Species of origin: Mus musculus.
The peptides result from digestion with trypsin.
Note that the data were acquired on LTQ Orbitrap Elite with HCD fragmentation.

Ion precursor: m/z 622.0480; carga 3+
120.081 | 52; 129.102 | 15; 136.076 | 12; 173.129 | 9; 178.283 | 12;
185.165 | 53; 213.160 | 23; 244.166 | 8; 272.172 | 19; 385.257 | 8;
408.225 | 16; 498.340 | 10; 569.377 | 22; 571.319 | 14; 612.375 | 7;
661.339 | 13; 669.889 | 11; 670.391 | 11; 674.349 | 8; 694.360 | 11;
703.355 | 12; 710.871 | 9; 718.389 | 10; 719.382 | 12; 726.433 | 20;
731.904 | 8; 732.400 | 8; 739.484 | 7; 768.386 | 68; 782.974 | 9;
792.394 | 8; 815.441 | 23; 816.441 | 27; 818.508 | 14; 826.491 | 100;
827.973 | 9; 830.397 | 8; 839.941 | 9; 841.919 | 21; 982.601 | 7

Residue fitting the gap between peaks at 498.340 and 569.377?
The spacing comes out at 71.037. That corresponds to alanine (A), residue mass 71.037.

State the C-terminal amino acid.
R, arginine.

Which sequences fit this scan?
LVSIIDQIDKAVAIIPR
Chance of being right: 99%

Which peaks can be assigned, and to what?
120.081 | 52 n/a; 129.102 | 15 n/a; 136.076 | 12 n/a; 173.129 | 9 n/a; 178.283 | 12 n/a;
185.165 | 53 a2; 213.160 | 23 b2; 244.166 | 8 n/a; 272.172 | 19 y2; 385.257 | 8 y3;
408.225 | 16 n/a; 498.340 | 10 y4; 569.377 | 22 y5; 571.319 | 14 n/a; 612.375 | 7 y11(2+);
661.339 | 13 n/a; 669.889 | 11 y12(2+); 670.391 | 11 y12(2+) M+1; 674.349 | 8 n/a; 694.360 | 11 n/a;
703.355 | 12 n/a; 710.871 | 9 n/a; 718.389 | 10 n/a; 719.382 | 12 n/a; 726.433 | 20 y13(2+);
731.904 | 8 n/a; 732.400 | 8 n/a; 739.484 | 7 y7; 768.386 | 68 n/a; 782.974 | 9 y14(2+);
792.394 | 8 n/a; 815.441 | 23 n/a; 816.441 | 27 n/a; 818.508 | 14 n/a; 826.491 | 100 y15(2+);
827.973 | 9 n/a; 830.397 | 8 n/a; 839.941 | 9 n/a; 841.919 | 21 n/a; 982.601 | 7 y9
Likely also present: QGFIDLPEFPFGLEPR, charge 3, m/z 621.32; its peaks: y5 571.319, b6 674.349, y6 718.389, y7 815.441